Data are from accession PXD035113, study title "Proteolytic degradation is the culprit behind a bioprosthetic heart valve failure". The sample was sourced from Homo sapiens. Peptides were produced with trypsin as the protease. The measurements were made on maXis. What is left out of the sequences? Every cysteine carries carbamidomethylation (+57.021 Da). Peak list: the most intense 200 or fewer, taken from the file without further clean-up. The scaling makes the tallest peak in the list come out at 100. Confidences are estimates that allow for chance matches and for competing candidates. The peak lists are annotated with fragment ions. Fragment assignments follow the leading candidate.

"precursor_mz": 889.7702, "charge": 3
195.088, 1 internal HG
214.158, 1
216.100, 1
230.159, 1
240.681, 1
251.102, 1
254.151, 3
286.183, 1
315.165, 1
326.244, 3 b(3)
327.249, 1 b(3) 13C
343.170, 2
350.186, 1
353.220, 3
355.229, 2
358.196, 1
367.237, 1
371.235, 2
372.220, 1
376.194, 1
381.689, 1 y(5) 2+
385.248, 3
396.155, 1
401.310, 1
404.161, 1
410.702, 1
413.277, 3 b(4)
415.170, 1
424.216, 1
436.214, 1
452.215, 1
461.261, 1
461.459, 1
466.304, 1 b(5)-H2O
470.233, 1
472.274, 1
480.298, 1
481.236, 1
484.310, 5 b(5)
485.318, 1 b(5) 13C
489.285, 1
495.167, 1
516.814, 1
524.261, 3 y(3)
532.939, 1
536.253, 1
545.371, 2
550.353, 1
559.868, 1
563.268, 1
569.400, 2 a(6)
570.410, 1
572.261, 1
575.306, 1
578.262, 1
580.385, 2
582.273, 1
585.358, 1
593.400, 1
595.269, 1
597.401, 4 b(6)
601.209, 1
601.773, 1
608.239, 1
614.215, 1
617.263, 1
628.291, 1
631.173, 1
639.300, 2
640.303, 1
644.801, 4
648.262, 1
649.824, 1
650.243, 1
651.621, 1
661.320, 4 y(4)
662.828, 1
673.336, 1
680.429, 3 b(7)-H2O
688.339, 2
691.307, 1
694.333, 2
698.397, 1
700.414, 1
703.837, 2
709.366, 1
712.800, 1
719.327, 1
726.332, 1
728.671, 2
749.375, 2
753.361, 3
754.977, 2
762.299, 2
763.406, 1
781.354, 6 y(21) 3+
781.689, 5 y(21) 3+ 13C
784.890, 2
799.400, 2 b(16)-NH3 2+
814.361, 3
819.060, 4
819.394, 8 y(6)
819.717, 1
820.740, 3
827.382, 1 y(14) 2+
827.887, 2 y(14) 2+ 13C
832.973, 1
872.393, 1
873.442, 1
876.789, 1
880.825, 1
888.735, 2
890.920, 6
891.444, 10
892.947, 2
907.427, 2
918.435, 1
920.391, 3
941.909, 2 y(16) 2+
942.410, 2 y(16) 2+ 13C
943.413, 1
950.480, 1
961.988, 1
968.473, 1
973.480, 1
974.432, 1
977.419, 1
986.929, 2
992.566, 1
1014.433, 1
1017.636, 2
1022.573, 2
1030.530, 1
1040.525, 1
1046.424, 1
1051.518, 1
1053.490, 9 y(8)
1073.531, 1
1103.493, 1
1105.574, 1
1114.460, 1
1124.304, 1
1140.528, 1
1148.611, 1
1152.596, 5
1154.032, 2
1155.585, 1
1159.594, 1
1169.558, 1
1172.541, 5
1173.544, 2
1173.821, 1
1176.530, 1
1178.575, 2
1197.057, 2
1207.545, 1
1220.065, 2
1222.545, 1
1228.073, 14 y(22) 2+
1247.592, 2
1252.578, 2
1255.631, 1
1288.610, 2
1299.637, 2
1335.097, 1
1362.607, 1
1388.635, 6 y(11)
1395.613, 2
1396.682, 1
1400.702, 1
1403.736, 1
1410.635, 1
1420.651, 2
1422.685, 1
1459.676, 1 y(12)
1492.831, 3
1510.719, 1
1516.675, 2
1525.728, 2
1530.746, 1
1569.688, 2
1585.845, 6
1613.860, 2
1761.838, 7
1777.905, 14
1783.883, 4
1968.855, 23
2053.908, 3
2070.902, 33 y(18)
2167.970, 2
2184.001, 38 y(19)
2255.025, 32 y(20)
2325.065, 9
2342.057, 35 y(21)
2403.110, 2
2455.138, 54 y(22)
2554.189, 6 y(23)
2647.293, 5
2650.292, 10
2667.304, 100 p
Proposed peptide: LVLSALTSDNHGATYAFSGTHYWR, 99%
Modified residues: none | Calculated monoisotopic mass: 2666.2877 Da | Share of listed intensity explained: 55% | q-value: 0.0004 | Source protein: Hemopexin (HPX, P02790) | Location: 261-284 | Organism: Homo sapiens | Neutral mass: 2666.289 Da | Specificity: one end was not made by the enzyme | Order not fixed by the main ion series: T7-S8, D9-N10, H11-G12, T14-A16, F17-S18, Y22-R24